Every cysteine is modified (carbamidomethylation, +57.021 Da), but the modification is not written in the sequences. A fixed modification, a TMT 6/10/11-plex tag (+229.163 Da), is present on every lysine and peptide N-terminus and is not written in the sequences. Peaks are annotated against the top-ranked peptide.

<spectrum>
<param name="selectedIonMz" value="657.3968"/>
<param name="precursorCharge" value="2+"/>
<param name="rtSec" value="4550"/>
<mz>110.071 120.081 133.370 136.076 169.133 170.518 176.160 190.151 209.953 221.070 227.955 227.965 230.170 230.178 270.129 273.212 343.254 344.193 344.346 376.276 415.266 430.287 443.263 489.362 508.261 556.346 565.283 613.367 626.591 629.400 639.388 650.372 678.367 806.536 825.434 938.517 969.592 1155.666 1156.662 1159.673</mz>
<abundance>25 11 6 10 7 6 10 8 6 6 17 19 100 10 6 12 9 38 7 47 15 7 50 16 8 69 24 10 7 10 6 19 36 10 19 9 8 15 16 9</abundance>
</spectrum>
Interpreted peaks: y1 +K at 376.276, y2 +L at 489.362, y5 +GLF at 806.536, y6 +Y at 969.592, b2 +DY at 508.261, b3 +G at 565.283, b4 +L at 678.367, b5 +F at 825.434, b6 +L at 938.517, a4 at 650.372, imm(F) at 120.081, imm(Y) at 136.076, cleaved tag at 230.170
Match: DYGLFLK
Confidence in the match: high, 99%
Other contenders: none in contention
Modified residues: only the fixed ones | Calculated monoisotopic mass: 1312.7797 Da | Precursor mass error: -0.5 ppm | Matched intensity: 44% | Cleavages seen: 6 of 6 | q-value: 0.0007 | Protein: Heat shock protein 75 kDa, mitochondrial (Trap1, A1Z6L9) | Protein positions: 431-437 | Order not shown by the fragments: none

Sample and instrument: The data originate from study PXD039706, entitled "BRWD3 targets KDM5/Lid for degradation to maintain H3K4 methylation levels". Sample species: Drosophila melanogaster. Experimental condition: material: embryos; time: 18-24 h after egg laying; extract: anti-HA immunoprecipitation; mixed conditions: BRWD3-HA IP and Oregon-R control IP, 3 replicates each. Proteins were digested with trypsin. The measurements used Orbitrap Fusion as the mass spectrometer and HCD for fragmentation.